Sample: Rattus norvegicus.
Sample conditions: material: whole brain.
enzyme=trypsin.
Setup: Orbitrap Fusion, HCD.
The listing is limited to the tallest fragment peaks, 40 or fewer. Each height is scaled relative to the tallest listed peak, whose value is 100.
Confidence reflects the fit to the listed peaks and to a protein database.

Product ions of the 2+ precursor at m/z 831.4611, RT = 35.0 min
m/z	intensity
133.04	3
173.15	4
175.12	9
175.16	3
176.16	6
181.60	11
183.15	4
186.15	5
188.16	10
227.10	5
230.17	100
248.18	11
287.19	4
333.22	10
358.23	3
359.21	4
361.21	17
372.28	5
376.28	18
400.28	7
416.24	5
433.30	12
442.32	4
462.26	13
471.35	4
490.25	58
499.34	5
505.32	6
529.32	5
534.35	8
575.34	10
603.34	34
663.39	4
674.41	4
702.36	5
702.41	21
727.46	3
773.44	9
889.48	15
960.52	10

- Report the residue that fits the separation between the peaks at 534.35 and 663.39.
  It works out to 129.04, which fits glutamate (E) (residue mass 129.04).

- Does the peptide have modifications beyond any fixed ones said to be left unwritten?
  Yes. The peptide carries the following: a TMT 6/10/11-plex tag on the N-terminus and a TMT 6/10/11-plex tag on K11.

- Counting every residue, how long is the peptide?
  11 residues in total.

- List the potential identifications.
  (tmt)-MELVAPEETGK(tmt) 0.99

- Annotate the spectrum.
  cleaved tag = 230.17 | b2 = 490.25 | b3 = 603.34 | b4 = 702.41 | y1 = 376.28 | b1 = 361.21 | y6 = 889.48 | a2 = 462.26 | y2 = 433.30 | a3 = 575.34 | a1 = 333.22 | y7 = 960.52 | b5 = 773.44 | y3 = 534.35 | internal-PE = 227.10 | a4 = 674.41 | y4 = 663.39

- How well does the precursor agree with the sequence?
  By calculation the m/z is 831.4629, which means an error of -2.1 ppm.